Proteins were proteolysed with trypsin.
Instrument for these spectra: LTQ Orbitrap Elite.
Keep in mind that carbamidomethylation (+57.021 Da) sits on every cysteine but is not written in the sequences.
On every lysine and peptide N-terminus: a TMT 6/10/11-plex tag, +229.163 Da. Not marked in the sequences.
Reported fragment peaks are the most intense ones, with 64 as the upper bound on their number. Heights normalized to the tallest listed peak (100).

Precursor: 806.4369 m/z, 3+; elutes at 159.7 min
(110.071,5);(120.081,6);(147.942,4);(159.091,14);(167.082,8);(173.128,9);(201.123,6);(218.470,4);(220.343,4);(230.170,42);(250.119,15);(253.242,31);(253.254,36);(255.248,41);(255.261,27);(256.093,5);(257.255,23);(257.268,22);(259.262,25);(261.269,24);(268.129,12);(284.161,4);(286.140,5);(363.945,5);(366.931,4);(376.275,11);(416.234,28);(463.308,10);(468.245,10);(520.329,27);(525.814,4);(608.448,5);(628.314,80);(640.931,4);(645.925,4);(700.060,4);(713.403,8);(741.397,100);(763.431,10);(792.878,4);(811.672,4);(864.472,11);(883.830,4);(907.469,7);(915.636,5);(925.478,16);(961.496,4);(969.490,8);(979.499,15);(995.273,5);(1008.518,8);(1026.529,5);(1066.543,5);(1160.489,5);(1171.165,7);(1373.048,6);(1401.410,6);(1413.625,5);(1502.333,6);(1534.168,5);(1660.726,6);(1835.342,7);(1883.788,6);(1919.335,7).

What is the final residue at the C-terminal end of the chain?
Lysine, K.

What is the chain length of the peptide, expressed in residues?
It contains 19 residues.

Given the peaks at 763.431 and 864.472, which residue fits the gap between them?
A gap of 101.041 fits threonine (T), residue mass 101.048.

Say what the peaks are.
mz,ion
741.397,b5
628.314,b4
230.170,whole tag
416.234,b2
520.329,y3
925.478,b7
979.499,y7
159.091,immonium W
268.129,PST-H2O internal
376.275,y1
864.472,y6
763.431,y5
463.308,y2
173.128,TV-CO internal
713.403,a5
1008.518,b8-H2O
907.469,b7-H2O
201.123,TV internal
286.140,PST internal
1026.529,b8
961.496,y7-H2O

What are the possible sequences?
ADPDLPSTVTVLDTGWGSK
Confidence: 0.99

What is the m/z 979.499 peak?
m/z 979.499 is assigned as y7, that is, the last 7 residues (DTGWGSK), charge 1+.

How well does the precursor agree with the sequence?
The calculated m/z is 806.4370, so the error is -0.1 ppm.

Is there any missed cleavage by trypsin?
None were missed.